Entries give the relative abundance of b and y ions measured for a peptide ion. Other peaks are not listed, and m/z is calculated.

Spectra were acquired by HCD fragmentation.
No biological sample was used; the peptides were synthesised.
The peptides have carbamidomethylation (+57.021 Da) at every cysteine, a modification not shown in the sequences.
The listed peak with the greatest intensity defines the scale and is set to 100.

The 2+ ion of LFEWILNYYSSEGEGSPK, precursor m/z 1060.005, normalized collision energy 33
picco 147.113 int. 3 y1 | picco 244.166 int. 49 y2
picco 261.160 int. 76 b2 | picco 331.198 int. 15 y3
picco 388.219 int. 30 y4 | picco 390.202 int. 100 b3
picco 517.262 int. 11 y5 | picco 574.283 int. 52 y6
picco 576.282 int. 67 b4 | picco 689.366 int. 34 b5
picco 703.326 int. 13 y7 | picco 772.367 int. 13 y14++
picco 790.358 int. 41 y8 | picco 802.450 int. 5 b6
picco 877.390 int. 70 y9 | picco 1040.453 int. 84 y10
picco 1079.556 int. 4 b8 | picco 1203.516 int. 52 y11
picco 1317.559 int. 77 y12 | picco 1430.643 int. 78 y13
picco 1543.728 int. 18 y14

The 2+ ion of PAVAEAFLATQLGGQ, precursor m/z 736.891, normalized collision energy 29
picco 147.076 int. 100 y1 | picco 169.097 int. 19 b2
picco 204.098 int. 46 y2 | picco 261.119 int. 50 y3
picco 268.166 int. 25 b3 | picco 339.203 int. 15 b4
picco 374.203 int. 51 y4 | picco 468.245 int. 26 b5
picco 502.262 int. 16 y5 | picco 539.282 int. 36 b6
picco 603.310 int. 34 y6 | picco 674.347 int. 13 y7
picco 686.351 int. 52 b7 | picco 787.431 int. 9 y8
picco 799.435 int. 42 b8 | picco 870.472 int. 38 b9
picco 971.520 int. 10 b10 | picco 1099.578 int. 22 b11
picco 1212.662 int. 15 b12 | picco 1326.705 int. 5 b14

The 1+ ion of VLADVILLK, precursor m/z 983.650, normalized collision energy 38
picco 147.113 int. 11 y1 | picco 213.160 int. 50 b2
picco 260.197 int. 15 y2 | picco 284.197 int. 10 b3
picco 373.281 int. 12 y3 | picco 399.224 int. 100 b4
picco 486.365 int. 8 y4 | picco 498.292 int. 36 b5
picco 585.433 int. 2 y5 | picco 611.376 int. 9 b6
picco 700.460 int. 1 y6 | picco 724.460 int. 1 b7
picco 771.497 int. 1 y7

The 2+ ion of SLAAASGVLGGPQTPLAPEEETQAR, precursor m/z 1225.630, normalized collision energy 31
picco 175.119 int. 7 y1 | picco 201.123 int. 5 b2
picco 246.156 int. 6 y2 | picco 272.160 int. 14 b3
picco 343.198 int. 12 b4 | picco 374.215 int. 5 y3
picco 414.235 int. 11 b5 | picco 475.262 int. 13 y4
picco 501.267 int. 5 b6 | picco 558.288 int. 19 b7
picco 604.305 int. 11 y5 | picco 657.357 int. 23 b8
picco 733.348 int. 9 y6 | picco 770.441 int. 7 b9
picco 783.892 int. 5 y14++ | picco 812.402 int. 1 y15++
picco 827.462 int. 5 b10 | picco 840.913 int. 1 y16++
picco 862.390 int. 2 y7 | picco 884.484 int. 7 b11
picco 897.455 int. 2 y17++ | picco 959.443 int. 100 y8
picco 975.500 int. 1 y19++ | picco 1019.016 int. 1 y20++
picco 1030.480 int. 27 y9 | picco 1109.595 int. 2 b13
picco 1143.564 int. 3 y10 | picco 1210.643 int. 6 b14
picco 1240.617 int. 90 y11 | picco 1341.664 int. 16 y12
picco 1420.779 int. 2 b16 | picco 1469.723 int. 2 y13
picco 1491.817 int. 3 b17 | picco 1566.776 int. 37 y14
picco 1623.797 int. 26 y15 | picco 1680.819 int. 52 y16
picco 1793.903 int. 24 y17 | picco 1892.971 int. 2 y18
picco 1949.993 int. 4 y19